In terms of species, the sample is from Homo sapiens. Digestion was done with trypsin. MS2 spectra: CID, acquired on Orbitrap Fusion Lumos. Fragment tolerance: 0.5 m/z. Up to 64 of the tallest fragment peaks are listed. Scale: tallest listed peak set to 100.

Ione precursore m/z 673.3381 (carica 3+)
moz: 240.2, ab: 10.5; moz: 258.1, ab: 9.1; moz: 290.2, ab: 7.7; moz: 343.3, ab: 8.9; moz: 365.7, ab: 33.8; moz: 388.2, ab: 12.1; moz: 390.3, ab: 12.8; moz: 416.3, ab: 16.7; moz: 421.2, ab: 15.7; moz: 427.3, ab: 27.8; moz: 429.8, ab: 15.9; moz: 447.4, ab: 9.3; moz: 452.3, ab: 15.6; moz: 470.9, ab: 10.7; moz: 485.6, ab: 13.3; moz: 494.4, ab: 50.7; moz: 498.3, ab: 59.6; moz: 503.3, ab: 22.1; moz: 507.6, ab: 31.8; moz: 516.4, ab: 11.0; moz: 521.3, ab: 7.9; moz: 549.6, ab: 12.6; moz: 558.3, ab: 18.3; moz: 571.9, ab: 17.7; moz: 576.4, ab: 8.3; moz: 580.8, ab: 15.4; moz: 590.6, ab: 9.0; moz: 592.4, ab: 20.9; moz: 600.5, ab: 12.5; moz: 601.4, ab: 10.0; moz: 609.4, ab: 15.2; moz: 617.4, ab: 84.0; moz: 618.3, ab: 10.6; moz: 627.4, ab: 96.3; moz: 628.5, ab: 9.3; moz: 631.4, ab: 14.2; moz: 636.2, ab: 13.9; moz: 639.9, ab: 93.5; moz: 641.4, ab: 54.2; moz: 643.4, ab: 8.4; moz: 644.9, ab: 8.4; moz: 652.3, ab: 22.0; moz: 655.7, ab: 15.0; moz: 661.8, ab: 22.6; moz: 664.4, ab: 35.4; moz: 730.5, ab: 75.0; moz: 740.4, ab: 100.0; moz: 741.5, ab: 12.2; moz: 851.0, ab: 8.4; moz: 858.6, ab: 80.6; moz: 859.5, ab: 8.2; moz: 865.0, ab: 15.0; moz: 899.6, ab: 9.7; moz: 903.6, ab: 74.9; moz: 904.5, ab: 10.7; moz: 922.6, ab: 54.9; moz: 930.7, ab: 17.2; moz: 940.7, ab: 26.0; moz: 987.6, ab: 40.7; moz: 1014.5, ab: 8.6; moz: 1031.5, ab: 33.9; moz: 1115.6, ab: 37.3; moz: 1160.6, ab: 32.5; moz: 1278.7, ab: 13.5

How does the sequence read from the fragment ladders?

With m/z 673.3381 and charge 3+, the precursor has a neutral mass of 2016.992 Da.

y series, read from the C-terminus, starting from water plus a proton (19.018):
y2 290.2: +271.2 = a gap (could be D + R, in either order)
y3 427.3: +137.1 = H
y4 498.3: +71.0 = A
y5 627.4: +129.1 = E
y6 740.4: +113.0 = L/I
y7 903.6: +163.2 = Y
y8 1031.5: +127.9 = Q
y9 1160.6: +129.1 = E
Beyond the last y ion, up to the whole peptide (MH+): 857.4 = an open gap

b ions: N-terminus first, starting mass one proton (1.007):
b1 390.3: +389.3 = C(+57.02) with the terminal +229.16
b2 503.3: +113.0 = L/I
b3 617.4: +114.1 = N
b4 730.5: +113.1 = L/I
b5 858.6: +128.1 = Q
b6 987.6: +129.0 = E
b7 1115.6: +128.0 = Q
b8 1278.7: +163.1 = Y

Reading, N- to C-terminus: [TMT6plex]-C[Carbamidomethyl]LNLQEQYLEAH<gap 271.2> (unresolved stretches are given as masses). Any L could be I.

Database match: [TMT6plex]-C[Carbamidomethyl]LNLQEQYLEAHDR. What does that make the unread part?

271.2 = DR (calculated 271.128)
Its calculated mass is 2016.989 Da, and the precursor gives 2016.992.

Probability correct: 99%
What each peak is: y2+ (290.2), y3+ (427.3), y4+ (498.3), y5+ (627.4), y6+ (740.4), y7+ (903.6), y7++ (452.3), y8+ (1031.5), y8++ (516.4), y9+ (1160.6), y9++ (580.8), y10++ (644.9), b1+ (390.3), b2+ (503.3), b3+ (617.4), b4+ (730.5), b5+ (858.6), b6+ (987.6), b6++ (494.4), b7+ (1115.6), b7++ (558.3), b8+ (1278.7), b8++ (639.9), b12++ (865.0), b13++ (922.6), y5-H2O+ (609.4), y8-NH3+ (1014.5), y9-H2O++ (571.9), b3-NH3+ (600.5), b3+ iso1 (618.3), y5+ iso1 (628.5), y6+ iso1 (741.5), b5+ iso1 (859.5), y7+ iso1 (904.5)